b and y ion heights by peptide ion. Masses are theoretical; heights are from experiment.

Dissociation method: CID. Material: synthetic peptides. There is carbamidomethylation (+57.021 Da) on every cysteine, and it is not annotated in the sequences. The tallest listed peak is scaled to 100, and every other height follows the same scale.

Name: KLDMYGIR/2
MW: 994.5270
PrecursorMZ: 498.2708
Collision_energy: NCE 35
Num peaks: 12
175.119 5 y1
242.186 6 b2
345.224 10 y3
357.213 14 b3
488.254 5 b4
508.288 16 y4
639.328 39 y5
651.317 3 b5
708.339 1 b6
754.355 100 y6
821.423 7 b7
867.439 85 y7

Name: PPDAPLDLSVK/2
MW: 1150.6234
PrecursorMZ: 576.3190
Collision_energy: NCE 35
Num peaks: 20
195.113 2 b2
246.181 4 y2
310.140 11 b3
333.213 6 y3
381.177 14 b4
386.234 5 y7^2
421.753 1 y8^2
446.297 77 y4
527.793 100 y10^2
561.324 4 y5
591.314 6 b6
674.408 3 y6
706.341 81 b7
771.461 34 y7
819.425 5 b8
842.498 21 y8
906.457 10 b9
957.525 20 y9
1005.525 10 b10
1054.578 32 y10

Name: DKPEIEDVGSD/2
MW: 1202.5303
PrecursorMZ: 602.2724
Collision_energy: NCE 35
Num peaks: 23
221.077 21 y2
244.129 33 b2
278.098 47 y3
292.158 1 b5^2
341.182 6 b3
356.679 4 b6^2
377.167 25 y4
414.193 4 b7^2
463.727 22 b8^2
470.225 36 b4
492.194 57 y5
535.754 85 b10^2
544.759 18 y10^2
583.309 100 b5
621.236 69 y6
712.351 51 b6
734.320 22 y7
827.378 29 b7
863.363 1 y8
926.447 81 b8
960.416 81 y9
983.468 21 b9
1070.500 8 b10

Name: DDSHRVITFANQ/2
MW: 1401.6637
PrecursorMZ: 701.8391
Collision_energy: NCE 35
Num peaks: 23
261.119 12 y2
332.156 14 y3
412.206 1 b7^2
455.152 3 b4
462.730 8 b8^2
479.225 13 y4
536.265 14 b9^2
543.296 4 y9^2
571.783 25 b10^2
580.273 35 y5
586.812 21 y10^2
611.253 15 b5
628.805 59 b11^2
644.326 9 y11^2
693.357 68 y6
710.322 10 b6
792.425 4 y7
823.406 100 b7
924.453 16 b8
948.526 8 y8
1071.522 47 b9
1142.559 42 b10
1256.602 14 b11

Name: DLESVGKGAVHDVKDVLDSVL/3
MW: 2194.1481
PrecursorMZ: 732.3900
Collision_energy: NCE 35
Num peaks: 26
229.118 6 b2
544.261 3 b5
546.313 3 y5
547.285 14 b11^2
601.283 8 b6
604.799 22 b12^2
620.333 14 y11^2
645.382 14 y6
654.333 11 b13^2
669.867 6 y12^2
705.385 6 y13^2
718.381 19 b14^2
775.894 14 b15^2
825.428 33 b16^2
826.454 25 y16^2
875.989 6 y17^2
881.970 50 b17^2
888.504 6 y8
919.505 22 y18^2
939.484 33 b18^2
956.505 8 b10
983.000 100 b19^2
984.026 36 y19^2
987.572 6 y9
1032.534 69 b20^2
1102.599 6 y10

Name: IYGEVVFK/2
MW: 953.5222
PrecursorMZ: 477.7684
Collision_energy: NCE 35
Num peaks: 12
277.155 31 b2
294.181 2 y2
334.176 1 b3
393.250 1 y3
421.226 2 y7^2
463.219 1 b4
492.318 3 y4
621.361 2 y5
661.356 1 b6
678.382 100 y6
808.424 1 b7
841.445 19 y7

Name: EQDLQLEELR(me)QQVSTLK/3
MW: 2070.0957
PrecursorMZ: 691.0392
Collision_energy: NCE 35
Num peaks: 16
338.205 1 y6^2
361.245 3 y3
448.277 5 y4
487.293 8 y8^2
543.835 8 y9^2
547.345 6 y5
608.356 10 y10^2
614.278 1 b5
634.828 2 b10^2
672.878 50 y11^2
675.404 2 y6
729.420 96 y12^2
793.449 100 y13^2
803.462 16 y7
849.991 10 y14^2
907.505 31 y15^2

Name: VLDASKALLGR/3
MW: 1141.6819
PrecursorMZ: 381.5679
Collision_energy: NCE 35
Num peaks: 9
213.160 11 b2
232.140 1 y2
328.187 1 b3
345.224 3 y3
372.740 1 y7^2
408.259 4 y8^2
456.282 1 b9^2
465.772 100 y9^2
522.314 16 y10^2

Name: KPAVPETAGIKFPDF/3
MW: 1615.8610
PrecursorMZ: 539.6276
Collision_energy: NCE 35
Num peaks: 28
166.086 12 y1
281.113 2 y2
362.205 8 b7^2
378.166 13 y3
383.710 11 y6^2
396.261 32 b4
397.724 38 b8^2
412.221 21 y7^2
426.235 19 b9^2
447.740 21 y8^2
482.777 20 b10^2
498.263 7 y9^2
525.234 11 y4
546.824 5 b11^2
611.311 8 y11^2
620.358 29 b12^2
622.356 9 b6
653.329 40 y5
668.885 11 b13^2
723.404 16 b7
726.398 100 b14^2
744.890 2 y14^2
766.413 18 y6
794.441 11 b8
823.435 65 y7
851.462 6 b9
894.472 4 y8
964.546 4 b10

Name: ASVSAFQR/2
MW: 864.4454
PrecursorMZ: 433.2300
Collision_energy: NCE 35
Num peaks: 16
159.076 8 b2
175.119 8 y1
258.145 6 b3
303.178 9 y2
304.661 3 y5^2
345.177 20 b4
354.195 74 y6^2
397.711 27 y7^2
416.214 22 b5
450.246 57 y3
521.283 35 y4
563.282 4 b6
608.315 100 y5
691.341 6 b7
707.383 26 y6
794.416 1 y7

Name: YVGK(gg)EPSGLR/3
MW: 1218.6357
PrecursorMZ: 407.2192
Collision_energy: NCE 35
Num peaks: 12
263.139 22 b2
265.158 26 y5^2
345.224 5 y3
346.174 11 b5^2
432.257 5 y4
438.217 2 b7^2
450.749 5 y7^2
479.259 100 y8^2
529.309 30 y5
562.298 1 b4
658.352 5 y6
691.341 7 b5

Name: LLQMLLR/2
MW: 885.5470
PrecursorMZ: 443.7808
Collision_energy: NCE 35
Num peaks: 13
175.119 13 y1
227.175 32 b2
288.203 18 y2
330.697 36 y5^2
355.234 18 b3
387.239 13 y6^2
401.287 22 y3
486.274 4 b4
532.328 32 y4
599.359 9 b5
660.386 100 y5
712.443 8 b6
773.470 5 y6

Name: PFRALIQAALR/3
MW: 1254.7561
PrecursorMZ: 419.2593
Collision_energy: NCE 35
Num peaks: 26
175.119 7 y1
215.642 2 y4^2
245.128 2 b2
279.672 28 y5^2
288.203 12 y2
293.179 33 b5^2
336.214 82 y6^2
349.721 40 b6^2
359.240 40 y3
392.756 2 y7^2
401.230 6 b3
413.750 5 b7^2
428.274 1 y8^2
430.277 100 y4
449.269 14 b8^2
472.267 3 b4
484.787 2 b9^2
506.325 11 y9^2
541.329 21 b10^2
558.336 62 y5
579.859 22 y10^2
585.351 47 b5
671.420 5 y6
698.435 36 b6
784.504 1 y7
826.493 3 b7